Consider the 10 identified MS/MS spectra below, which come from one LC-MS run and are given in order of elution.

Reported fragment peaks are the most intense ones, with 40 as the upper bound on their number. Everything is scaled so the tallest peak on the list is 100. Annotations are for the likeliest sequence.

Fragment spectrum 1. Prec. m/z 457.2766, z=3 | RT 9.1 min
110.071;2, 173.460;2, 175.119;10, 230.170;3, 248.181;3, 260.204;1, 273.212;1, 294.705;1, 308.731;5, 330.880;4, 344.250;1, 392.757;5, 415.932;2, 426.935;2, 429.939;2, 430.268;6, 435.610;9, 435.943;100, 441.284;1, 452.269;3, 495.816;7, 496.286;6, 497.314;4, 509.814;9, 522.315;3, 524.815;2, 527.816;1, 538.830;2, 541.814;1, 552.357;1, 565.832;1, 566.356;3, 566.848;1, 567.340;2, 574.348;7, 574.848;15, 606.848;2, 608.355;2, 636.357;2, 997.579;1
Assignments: 435.943 = precursor-64^3, 175.119 = y1, 497.314 = y6^2, 230.170 = intact tag, 522.315 = y4, 110.071 = imm(H), 636.357 = y5, 541.814 = b5^2
Peptide call: [TMT6plex]-M[Oxidation]K[TMT6plex]NPHLR 0.90

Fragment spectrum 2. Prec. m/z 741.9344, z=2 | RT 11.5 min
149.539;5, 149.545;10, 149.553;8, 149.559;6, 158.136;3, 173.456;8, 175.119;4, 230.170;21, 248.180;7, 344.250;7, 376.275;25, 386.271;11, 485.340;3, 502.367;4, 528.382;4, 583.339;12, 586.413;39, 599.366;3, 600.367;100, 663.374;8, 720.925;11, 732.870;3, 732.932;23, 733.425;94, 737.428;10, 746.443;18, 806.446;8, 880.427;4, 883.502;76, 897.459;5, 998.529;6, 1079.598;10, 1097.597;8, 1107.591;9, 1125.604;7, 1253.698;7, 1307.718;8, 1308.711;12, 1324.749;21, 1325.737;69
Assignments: 600.367 = b3, 733.425 = precursor-17^2, 883.502 = y5, 586.413 = y3, 376.275 = y1, 732.932 = precursor-18^2, 230.170 = intact tag, 746.443 = y4, 583.339 = b3-17, 386.271 = b1, 1079.598 = a7, 737.428 = b4, 1107.591 = b7, 1097.597 = y7, 998.529 = y6, 897.459 = b5, 880.427 = b5-17, 485.340 = b2
Peptide call: [TMT6plex]-RVDHC[Carbamidomethyl]PIK[TMT6plex] 0.99

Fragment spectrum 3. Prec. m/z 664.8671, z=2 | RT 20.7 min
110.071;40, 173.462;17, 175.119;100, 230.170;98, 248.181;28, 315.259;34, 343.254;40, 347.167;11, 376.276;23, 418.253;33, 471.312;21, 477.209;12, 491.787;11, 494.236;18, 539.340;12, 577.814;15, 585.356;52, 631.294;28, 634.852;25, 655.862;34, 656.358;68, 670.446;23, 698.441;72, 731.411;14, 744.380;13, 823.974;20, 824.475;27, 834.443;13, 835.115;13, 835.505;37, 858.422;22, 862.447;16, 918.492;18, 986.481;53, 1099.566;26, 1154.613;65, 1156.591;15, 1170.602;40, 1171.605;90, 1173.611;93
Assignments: 175.119 = y1, 230.170 = intact tag, 698.441 = b4, 656.358 = precursor-17^2, 1154.613 = b8, 986.481 = y8, 585.356 = b3, 110.071 = imm(H), 343.254 = b1, 835.505 = b5, 655.862 = precursor-18^2, 315.259 = a1, 418.253 = b5^2, 631.294 = y5, 670.446 = a4, 858.422 = y7, 471.312 = b2, 494.236 = y4, 577.814 = b8^2, 744.380 = y6, 477.209 = y4-17, 347.167 = y3, 491.787 = b6^2
Peptide call: [TMT6plex]-IQNIHFGDR 0.99

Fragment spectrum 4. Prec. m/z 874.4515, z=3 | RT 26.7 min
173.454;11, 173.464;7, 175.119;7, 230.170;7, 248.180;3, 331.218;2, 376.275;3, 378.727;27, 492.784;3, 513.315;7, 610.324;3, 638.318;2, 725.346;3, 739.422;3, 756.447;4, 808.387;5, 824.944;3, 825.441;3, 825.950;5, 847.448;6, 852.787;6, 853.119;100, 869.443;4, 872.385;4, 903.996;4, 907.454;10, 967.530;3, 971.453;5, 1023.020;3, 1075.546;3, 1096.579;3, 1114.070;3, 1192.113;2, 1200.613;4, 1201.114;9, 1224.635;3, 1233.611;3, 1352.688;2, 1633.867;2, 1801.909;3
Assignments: 853.119 = precursor-64^3, 378.727 = y6^2, 907.454 = b6-64, 513.315 = y4, 230.170 = intact tag, 175.119 = y1, 971.453 = b6, 825.950 = y14^2, 808.387 = b5-64, 872.385 = b5, 756.447 = y6, 1224.635 = y10-17, 492.784 = y8^2, 739.422 = y6-17, 1801.909 = b14-64, 1075.546 = b8-64, 725.346 = b4, 967.530 = y8-17, 610.324 = a3, 1096.579 = y9-17, 1352.688 = y11-17, 1633.867 = y14-17, 638.318 = b3, 331.218 = b1
Peptide call: [TMT6plex]-TC[Carbamidomethyl]FSM[Oxidation]VPALQQELDSRPQLR 0.90

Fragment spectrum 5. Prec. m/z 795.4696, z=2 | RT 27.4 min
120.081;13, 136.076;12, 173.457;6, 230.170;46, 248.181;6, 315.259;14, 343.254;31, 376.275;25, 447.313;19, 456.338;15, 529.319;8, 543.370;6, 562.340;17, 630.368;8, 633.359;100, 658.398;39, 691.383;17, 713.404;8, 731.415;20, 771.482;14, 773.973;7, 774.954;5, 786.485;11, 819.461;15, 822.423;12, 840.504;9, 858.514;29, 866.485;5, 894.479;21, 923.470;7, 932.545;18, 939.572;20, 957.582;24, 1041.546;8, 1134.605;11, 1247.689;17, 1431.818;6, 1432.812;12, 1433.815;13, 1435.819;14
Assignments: 633.359 = y3, 230.170 = intact tag, 658.398 = b4, 343.254 = b1, 858.514 = b6, 376.275 = y1, 957.582 = b7, 939.572 = b7-18, 932.545 = y6, 1247.689 = y9, 456.338 = b2, 819.461 = y5, 771.482 = b5, 315.259 = a1, 1134.605 = y8, 840.504 = b6-18, 543.370 = b3
Peptide call: [TMT6plex]-IISDISVPC[Carbamidomethyl]K[TMT6plex] 0.99
Apparently also in the isolation window: [TMT6plex]-EGITTYFSGNC[Carbamidomethyl]TMEDAK[TMT6plex] (3+, m/z 794.72): 447.313 = y2, 529.319 = b3, 562.340 = y3, 630.368 = b4, 691.383 = y4, 731.415 = b5, 822.423 = y5, 894.479 = b6, 923.470 = y6, 1041.546 = b7

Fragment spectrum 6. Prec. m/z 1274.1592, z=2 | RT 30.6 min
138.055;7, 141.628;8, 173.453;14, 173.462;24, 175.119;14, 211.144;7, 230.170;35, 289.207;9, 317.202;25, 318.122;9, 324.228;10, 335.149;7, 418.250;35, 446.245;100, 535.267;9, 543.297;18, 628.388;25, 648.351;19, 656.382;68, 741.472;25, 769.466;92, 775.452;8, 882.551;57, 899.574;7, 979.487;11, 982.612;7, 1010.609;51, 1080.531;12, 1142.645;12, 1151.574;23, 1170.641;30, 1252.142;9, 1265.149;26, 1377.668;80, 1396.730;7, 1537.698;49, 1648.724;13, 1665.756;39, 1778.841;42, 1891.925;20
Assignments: 446.245 = b2, 769.466 = b5, 1377.668 = y12, 656.382 = b4, 882.551 = b6, 1010.609 = b7, 1537.698 = y13, 1778.841 = y15, 1665.756 = y14, 230.170 = intact tag, 418.250 = a2, 1170.641 = b8, 1265.149 = precursor-18^2, 741.472 = a5, 317.202 = b1, 628.388 = a4, 1151.574 = y10, 1891.925 = y16, 648.351 = y5, 543.297 = b3, 175.119 = y1, 1648.724 = y14-17, 1142.645 = a8, 1080.531 = y9, 979.487 = y8, 324.228 = PLL internal, 535.267 = y4, 289.207 = a1, 318.122 = y2-17, 211.144 = PL internal, 335.149 = y2, 1396.730 = b10, 982.612 = a7
Peptide call: [TMT6plex]-SEPLLLQC[Carbamidomethyl]PEATTTELSLC[Carbamidomethyl]R 0.99

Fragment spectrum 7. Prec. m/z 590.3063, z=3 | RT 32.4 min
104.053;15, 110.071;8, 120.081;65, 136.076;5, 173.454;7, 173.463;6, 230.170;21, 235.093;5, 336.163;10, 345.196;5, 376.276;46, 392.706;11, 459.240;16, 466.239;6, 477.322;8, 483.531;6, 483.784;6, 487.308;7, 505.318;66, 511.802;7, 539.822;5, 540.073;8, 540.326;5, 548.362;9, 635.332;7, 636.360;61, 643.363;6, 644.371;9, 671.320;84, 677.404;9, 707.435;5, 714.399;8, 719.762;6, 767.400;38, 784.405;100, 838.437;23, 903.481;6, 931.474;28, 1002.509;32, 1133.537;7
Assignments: 784.405 = b5, 671.320 = b4, 505.318 = y2, 120.081 = imm(F), 636.360 = y3, 376.276 = y1, 767.400 = y4, 1002.509 = b7, 931.474 = b6, 838.437 = y5, 230.170 = intact tag, 459.240 = b2, 104.053 = imm(M), 487.308 = y2-18, 903.481 = a6, 345.196 = b1
Peptide call: [TMT6plex]-DNPDLFAMMEK[TMT6plex] 0.99

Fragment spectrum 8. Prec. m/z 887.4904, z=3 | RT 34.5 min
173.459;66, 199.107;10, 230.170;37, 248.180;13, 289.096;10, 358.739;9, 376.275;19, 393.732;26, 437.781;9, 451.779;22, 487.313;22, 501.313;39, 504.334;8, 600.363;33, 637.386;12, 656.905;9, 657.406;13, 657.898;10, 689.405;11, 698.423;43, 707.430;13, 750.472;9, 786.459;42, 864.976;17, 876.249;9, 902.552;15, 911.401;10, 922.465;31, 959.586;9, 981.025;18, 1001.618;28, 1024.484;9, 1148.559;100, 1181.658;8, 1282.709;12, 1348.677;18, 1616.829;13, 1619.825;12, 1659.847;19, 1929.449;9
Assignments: 1148.559 = y9, 698.423 = b8-18^2, 501.313 = b4^2, 230.170 = intact tag, 600.363 = b6^2, 922.465 = y7, 1001.618 = b4, 451.779 = b3^2, 1659.847 = y14, 1348.677 = y11, 902.552 = b3, 657.406 = b7^2 M+1, 707.430 = b8^2, 199.107 = PT internal, 656.905 = b7^2, 358.739 = b2^2
Peptide call: [TMT6plex]-K[TMT6plex]EWVPTITVPEPFQMMIR 0.90

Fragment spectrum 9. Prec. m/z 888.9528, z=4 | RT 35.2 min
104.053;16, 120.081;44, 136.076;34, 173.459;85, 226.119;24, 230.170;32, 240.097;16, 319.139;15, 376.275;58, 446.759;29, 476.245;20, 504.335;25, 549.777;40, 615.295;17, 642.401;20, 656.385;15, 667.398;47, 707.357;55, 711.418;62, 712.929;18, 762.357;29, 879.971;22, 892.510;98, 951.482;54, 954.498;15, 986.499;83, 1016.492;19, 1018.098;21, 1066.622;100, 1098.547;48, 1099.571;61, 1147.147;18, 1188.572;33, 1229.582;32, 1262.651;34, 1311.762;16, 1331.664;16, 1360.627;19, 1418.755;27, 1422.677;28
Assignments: 892.510 = y5, 376.275 = y1, 707.357 = b4, 951.482 = b6, 1098.547 = b7, 667.398 = y3, 120.081 = imm(F), 136.076 = imm(Y), 230.170 = intact tag, 1229.582 = b8, 446.759 = y5^2, 1418.755 = y10, 504.335 = y2, 226.119 = PQ internal, 1360.627 = b9, 104.053 = imm(M), 954.498 = y15^2
Peptide call: [TMT6plex]-SNFEPFFMMIATPAPHSPWTAAPQYQK[TMT6plex] 0.90

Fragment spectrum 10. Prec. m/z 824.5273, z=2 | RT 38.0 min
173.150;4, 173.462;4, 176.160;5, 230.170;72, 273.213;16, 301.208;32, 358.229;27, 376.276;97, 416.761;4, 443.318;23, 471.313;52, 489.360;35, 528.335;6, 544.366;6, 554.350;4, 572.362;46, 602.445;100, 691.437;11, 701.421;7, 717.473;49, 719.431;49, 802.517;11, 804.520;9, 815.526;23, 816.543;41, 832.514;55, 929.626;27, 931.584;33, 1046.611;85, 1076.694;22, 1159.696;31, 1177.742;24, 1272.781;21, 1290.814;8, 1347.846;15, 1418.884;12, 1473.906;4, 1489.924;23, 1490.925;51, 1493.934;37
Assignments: 602.445 = y3, 376.276 = y1, 1046.611 = b8, 230.170 = intact tag, 832.514 = b6, 471.313 = b3, 719.431 = b5, 717.473 = y4, 572.362 = b4, 816.543 = y5, 489.360 = y2, 931.584 = b7, 301.208 = b1, 1159.696 = b9, 358.229 = b2, 929.626 = y6, 1177.742 = y8, 443.318 = a3, 815.526 = precursor-18^2, 1076.694 = y7, 1272.781 = b10, 273.213 = a1, 1347.846 = y10, 691.437 = a5, 804.520 = a6, 701.421 = b5-18, 544.366 = a4, 554.350 = b4-18
Peptide call: [TMT6plex]-AGLTFLVDLIK[TMT6plex] 0.99

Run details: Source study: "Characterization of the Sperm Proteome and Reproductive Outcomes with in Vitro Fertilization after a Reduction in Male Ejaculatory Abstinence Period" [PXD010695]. Taxon: Homo sapiens. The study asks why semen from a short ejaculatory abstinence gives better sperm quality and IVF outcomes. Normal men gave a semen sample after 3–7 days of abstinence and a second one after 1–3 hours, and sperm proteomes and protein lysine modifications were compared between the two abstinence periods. Sample conditions: material: sperm from semen; clinical group: normal. The protease here was trypsin. Setup: Orbitrap Fusion, HCD.